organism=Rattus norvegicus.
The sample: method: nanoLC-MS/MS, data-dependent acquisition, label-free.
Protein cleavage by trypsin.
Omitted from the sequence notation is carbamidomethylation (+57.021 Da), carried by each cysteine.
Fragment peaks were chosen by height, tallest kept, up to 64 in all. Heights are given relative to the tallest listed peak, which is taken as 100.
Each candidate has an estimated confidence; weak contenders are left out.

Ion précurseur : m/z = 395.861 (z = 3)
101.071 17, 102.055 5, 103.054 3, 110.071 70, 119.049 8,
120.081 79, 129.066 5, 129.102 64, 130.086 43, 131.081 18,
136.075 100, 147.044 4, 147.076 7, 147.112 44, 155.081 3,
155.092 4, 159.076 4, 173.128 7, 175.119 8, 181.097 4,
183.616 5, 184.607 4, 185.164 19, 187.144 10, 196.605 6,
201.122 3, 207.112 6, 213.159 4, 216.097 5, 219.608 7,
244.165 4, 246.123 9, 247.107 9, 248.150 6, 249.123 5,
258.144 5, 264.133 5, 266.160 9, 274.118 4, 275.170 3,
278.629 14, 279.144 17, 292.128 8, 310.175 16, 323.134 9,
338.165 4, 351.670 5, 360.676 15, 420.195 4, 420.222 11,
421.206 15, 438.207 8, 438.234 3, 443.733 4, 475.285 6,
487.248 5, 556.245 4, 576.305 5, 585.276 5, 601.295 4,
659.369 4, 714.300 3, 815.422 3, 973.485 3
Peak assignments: 101.071 imm(Q); 110.071 imm(H); 120.081 imm(F); 129.102 y1-H2O; 130.086 y1-NH3; 136.075 imm(Y); 147.076 y2-NH3 2+; 147.112 y1; 219.608 b4 2+; 248.150 b2-H2O; 264.133 int YQ-CO; 266.160 b2; 292.128 int YQ; 310.175 y2; 420.195 b4-H2O; 420.222 y3-H2O; 421.206 y3-NH3; 438.207 b4; 438.234 y3; 585.276 b5; 601.295 y4
Possible identities:
1) HKGDFYQYK (confidence 99%)
PTMs: none | Formula: C56H76N14O15 | Calculated monoisotopic mass: 1184.5615 Da | Residues the ladder does not order: H1-K2, G3-D4